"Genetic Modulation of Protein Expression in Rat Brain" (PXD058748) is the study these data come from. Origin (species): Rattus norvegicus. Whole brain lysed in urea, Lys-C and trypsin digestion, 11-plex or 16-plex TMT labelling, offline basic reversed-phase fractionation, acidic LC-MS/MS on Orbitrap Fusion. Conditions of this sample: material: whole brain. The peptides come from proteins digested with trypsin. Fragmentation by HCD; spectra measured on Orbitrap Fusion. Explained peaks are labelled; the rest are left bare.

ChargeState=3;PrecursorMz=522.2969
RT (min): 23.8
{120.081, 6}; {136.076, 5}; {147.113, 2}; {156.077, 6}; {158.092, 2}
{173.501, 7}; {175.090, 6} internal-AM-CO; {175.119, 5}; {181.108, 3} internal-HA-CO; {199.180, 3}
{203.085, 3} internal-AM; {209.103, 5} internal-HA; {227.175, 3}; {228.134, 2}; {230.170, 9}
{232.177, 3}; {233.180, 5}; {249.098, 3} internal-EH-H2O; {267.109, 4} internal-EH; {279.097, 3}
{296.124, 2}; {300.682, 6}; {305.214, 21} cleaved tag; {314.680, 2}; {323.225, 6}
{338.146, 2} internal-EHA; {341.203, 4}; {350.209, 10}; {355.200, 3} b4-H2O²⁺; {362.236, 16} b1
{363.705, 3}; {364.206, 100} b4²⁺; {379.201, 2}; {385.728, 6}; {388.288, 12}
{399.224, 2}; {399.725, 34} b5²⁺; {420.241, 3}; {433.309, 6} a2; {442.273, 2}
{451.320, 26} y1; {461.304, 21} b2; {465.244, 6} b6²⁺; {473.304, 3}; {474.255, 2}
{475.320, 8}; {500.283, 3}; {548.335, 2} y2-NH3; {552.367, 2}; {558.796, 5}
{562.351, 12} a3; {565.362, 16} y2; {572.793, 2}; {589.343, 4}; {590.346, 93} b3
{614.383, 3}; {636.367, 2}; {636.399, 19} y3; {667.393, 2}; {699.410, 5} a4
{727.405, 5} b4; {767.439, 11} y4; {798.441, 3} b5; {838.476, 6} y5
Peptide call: [TMTpro]-GVEHAMANK[TMTpro] (0.99)
Modifications: a TMTpro tag on the N-terminus and a TMTpro tag on K9
Chemical formula: C55[13C]14H115N15[15N]4O19S
Error: +0.0 ppm
Share of listed intensity explained: 73%
Bonds covered: 8 of 8
Species: Rattus norvegicus
Residues the ladder does not order: none